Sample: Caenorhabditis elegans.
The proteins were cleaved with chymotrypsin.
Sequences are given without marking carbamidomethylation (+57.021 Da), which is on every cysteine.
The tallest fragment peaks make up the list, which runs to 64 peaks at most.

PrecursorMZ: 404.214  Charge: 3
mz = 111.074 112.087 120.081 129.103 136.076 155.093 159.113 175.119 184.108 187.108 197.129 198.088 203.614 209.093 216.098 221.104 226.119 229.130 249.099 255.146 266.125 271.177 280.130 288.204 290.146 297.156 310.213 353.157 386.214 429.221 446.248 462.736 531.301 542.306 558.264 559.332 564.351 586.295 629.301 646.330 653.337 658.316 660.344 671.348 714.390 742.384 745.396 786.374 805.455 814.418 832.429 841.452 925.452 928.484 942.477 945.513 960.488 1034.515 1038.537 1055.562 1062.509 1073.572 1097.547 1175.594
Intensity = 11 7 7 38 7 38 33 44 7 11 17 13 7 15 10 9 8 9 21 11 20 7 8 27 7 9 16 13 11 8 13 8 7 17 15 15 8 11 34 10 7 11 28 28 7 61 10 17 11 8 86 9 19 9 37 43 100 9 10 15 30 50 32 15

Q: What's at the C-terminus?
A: L/I, leucine or isoleucine.

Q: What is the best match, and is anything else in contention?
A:
1. HQSVAERDRL [99%]

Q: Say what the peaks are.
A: imm(R-NH3) 112.087, b2-NH3+ 249.099, b2+ 266.125, y2-NH3+ 271.177, y2+ 288.204, b3+ 353.157, y4-NH3+ 542.306, y4+ 559.332, y5-NH3+ 671.348, y6-NH3+ 742.384, y7-NH3+ 841.452, y8-NH3+ 928.484, y8+ 945.513, y9-H2O+ 1055.562, b9-NH3+ 1062.509, y9+ 1073.572

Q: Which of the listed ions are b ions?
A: b2 and b3.